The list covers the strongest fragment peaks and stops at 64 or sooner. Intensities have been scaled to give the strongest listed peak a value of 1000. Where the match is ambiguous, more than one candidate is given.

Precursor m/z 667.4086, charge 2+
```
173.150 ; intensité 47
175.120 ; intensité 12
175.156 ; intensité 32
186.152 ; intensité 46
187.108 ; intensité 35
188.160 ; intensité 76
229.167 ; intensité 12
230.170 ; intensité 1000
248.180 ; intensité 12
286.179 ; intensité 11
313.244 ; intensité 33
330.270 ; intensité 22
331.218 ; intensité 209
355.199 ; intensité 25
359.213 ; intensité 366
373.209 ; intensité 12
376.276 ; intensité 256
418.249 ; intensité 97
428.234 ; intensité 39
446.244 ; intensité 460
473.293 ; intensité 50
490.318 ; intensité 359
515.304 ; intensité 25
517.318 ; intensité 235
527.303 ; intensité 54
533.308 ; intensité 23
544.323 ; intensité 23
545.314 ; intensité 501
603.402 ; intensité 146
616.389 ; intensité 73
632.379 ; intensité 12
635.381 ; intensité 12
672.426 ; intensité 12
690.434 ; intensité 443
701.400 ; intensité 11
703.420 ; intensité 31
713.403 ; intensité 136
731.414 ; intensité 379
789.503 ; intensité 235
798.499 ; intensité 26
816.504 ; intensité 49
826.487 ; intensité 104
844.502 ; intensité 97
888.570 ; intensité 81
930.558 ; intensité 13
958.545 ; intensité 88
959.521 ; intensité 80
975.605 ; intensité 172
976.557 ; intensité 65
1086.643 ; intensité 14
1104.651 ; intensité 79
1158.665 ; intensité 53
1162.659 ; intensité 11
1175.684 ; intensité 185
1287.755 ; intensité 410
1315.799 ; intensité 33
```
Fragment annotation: y1+ at 376.276, y2+ at 490.318, y3+ at 603.402, y4+ at 690.434, y5+ at 789.503, y6+ at 888.570, y7+ at 975.605, b1+ at 359.213, b2+ at 446.244, b3+ at 545.314, b5+ at 731.414, b6+ at 844.502, b7+ at 958.545, y2-NH3+ at 473.293, y4-H2O+ at 672.426, b2-H2O+ at 428.234, b3-H2O+ at 527.303, b5-H2O+ at 713.403, b6-H2O+ at 826.487, a1+ at 331.218, a2+ at 418.249, a3+ at 517.318, a5+ at 703.420, a6+ at 816.504, internal-SV at 187.108, internal-SVV at 286.179, internal-SVVS at 373.209, whole tag at 230.170
Best hit: [TMT6plex]-ESVVSINK[TMT6plex]
Match confidence: confident
Chemical formula: C53[13C]8H106N12[15N]2O18
Precursor mass error: +0.6 ppm
Share of listed intensity explained: 79%
Backbone bonds with an ion: 7 of 7
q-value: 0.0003
Protein: Tyrosine-protein kinase JAK1 (JAK1, P23458)
Position in protein: 379-386
Measured neutral mass: 1332.803 Da
Order not fixed by the main ion series: none

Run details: Sample: Homo sapiens. Sample details: material: lysate mix of HEK293, K-562, HepG2 cells and placenta; method: kinobeads pull-down, TMT labelled. Peptides were generated by digestion with trypsin.